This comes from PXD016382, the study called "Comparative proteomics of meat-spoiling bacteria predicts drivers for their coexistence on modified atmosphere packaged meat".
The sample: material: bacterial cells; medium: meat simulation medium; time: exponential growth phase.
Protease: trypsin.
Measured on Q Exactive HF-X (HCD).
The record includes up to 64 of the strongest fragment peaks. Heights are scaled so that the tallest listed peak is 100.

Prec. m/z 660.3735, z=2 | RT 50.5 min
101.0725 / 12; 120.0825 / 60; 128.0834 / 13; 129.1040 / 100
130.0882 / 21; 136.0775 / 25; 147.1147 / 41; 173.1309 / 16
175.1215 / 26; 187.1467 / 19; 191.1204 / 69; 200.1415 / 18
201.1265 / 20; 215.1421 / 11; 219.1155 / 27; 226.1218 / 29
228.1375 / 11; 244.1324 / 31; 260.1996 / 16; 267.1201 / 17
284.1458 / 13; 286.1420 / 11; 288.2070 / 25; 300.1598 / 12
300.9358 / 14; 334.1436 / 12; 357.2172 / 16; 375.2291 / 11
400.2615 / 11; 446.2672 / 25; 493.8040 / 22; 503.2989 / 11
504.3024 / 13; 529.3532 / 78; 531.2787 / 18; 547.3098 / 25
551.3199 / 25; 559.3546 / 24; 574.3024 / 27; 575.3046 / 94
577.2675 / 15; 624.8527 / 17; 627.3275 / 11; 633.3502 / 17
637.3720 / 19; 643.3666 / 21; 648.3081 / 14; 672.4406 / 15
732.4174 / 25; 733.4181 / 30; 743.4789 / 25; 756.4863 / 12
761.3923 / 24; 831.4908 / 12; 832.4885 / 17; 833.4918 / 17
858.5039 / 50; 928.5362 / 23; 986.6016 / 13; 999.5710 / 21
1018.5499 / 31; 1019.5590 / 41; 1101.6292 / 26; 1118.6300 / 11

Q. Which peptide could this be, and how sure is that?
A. AFDKDAIIAS(+27.99)LK
ID confidence: 90%

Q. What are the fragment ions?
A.
120.0825,immonium F
129.1040,y1-H2O
130.0882,y1-NH3
147.1147,y1
191.1204,a2
219.1155,b2
260.1996,y2
300.1598,internal DAI
334.1436,b3
357.2172,y3-H2O
375.2291,y3
446.2672,y4
493.8040,y9^2+
551.3199,y10^2+
559.3546,y5
577.2675,b5
624.8527,y11^2+
648.3081,b6
672.4406,y6
743.4789,y7
761.3923,b7
858.5039,y8
986.6016,y9
1101.6292,y10

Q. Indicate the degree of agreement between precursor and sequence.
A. Against the calculated m/z of 660.3639, the error is +14.5 ppm.

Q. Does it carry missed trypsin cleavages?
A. 1 in total, after K4.

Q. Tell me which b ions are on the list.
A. b2, b3, b5, b6 and b7.